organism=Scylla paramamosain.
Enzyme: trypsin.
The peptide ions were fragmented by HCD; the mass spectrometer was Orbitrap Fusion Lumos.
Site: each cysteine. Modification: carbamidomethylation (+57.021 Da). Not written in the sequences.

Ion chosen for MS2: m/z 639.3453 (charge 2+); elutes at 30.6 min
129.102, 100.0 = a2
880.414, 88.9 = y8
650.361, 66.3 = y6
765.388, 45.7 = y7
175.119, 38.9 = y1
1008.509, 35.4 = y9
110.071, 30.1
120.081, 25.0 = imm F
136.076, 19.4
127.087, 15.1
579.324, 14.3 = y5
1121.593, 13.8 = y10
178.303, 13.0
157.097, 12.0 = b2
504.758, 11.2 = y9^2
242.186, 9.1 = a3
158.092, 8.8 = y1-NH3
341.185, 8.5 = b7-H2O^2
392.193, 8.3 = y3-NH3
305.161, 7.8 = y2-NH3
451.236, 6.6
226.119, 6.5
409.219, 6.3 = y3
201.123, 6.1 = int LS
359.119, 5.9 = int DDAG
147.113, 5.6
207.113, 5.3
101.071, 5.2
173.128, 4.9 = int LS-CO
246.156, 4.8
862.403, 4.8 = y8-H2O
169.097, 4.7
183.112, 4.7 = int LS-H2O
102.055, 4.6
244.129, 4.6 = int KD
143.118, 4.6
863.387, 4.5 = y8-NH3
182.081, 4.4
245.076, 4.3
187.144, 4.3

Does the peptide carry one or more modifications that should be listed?
No.

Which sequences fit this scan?
GVLKDDAGLSFR
Assignment confidence: confident

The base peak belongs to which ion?
The peak at m/z 129.102 is assigned to a2, which represents the first 2 residues (GV), charge 1+, minus CO.

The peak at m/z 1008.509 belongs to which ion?
The peak at m/z 1008.509 is the ion y9, which here means the last 9 residues (KDDAGLSFR), charge 1+.

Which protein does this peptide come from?
thioredoxin-dependent peroxiredoxin (O3P69_005611, C1KC72), residues 116 to 127.